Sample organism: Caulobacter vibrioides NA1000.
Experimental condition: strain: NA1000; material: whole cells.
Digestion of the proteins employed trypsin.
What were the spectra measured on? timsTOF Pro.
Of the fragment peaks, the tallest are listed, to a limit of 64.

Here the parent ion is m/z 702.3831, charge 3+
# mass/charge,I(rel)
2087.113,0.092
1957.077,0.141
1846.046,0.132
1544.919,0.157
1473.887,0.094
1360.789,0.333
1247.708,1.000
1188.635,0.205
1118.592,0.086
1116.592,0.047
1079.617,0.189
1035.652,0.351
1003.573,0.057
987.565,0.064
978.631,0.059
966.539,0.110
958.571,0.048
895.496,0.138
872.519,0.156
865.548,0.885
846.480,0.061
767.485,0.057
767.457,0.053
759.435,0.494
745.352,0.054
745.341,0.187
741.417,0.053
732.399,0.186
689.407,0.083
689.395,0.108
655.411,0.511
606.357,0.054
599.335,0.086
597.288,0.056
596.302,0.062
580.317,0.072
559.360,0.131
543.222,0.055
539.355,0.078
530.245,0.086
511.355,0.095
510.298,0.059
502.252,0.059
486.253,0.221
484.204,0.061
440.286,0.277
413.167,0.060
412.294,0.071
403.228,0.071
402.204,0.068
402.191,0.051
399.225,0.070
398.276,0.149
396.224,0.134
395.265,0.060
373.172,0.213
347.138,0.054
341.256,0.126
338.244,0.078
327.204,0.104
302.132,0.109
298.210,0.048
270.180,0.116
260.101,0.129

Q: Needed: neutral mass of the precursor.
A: (m/z − 1.00728) × 3 = 2104.127 Da.

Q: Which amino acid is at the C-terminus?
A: It is lysine (K).

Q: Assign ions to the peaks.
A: 403.228 y(5), 895.496 y(9), 966.539 y(10) +A, 1079.617 y(11) +L, 1247.708 y(13) +PA, 1360.789 y(14) +I, 1473.887 y(15) +I, 1544.919 y(16) +A, 1846.046 y(19) +SDV, 987.565 y(20)++ +Q, 260.101 b(2) +MQ, 347.138 b(3) +S, 745.352 b(7), 1957.077 y(20)-NH3, 543.222 b(5)-H2O, 298.210 internal AII, 302.132 internal SDV, 373.172 internal SDVA, 395.265 internal AIIP, 399.225 internal DVAI

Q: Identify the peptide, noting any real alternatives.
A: MQSDVAIIPALAEHLIAAGGK
Probability correct: 99%

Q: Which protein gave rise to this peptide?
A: Octaprenyl diphosphate synthase (CCNA_02198, A0A0H3C986), residues 37 to 57.

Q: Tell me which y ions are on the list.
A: y5, y9, y10, y11, y13, y14, y15, y16, y19 and y20.

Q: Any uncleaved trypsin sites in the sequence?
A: It has none.

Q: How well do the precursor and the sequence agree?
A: m/z calculated: 702.3856. Resulting error: -3.6 ppm.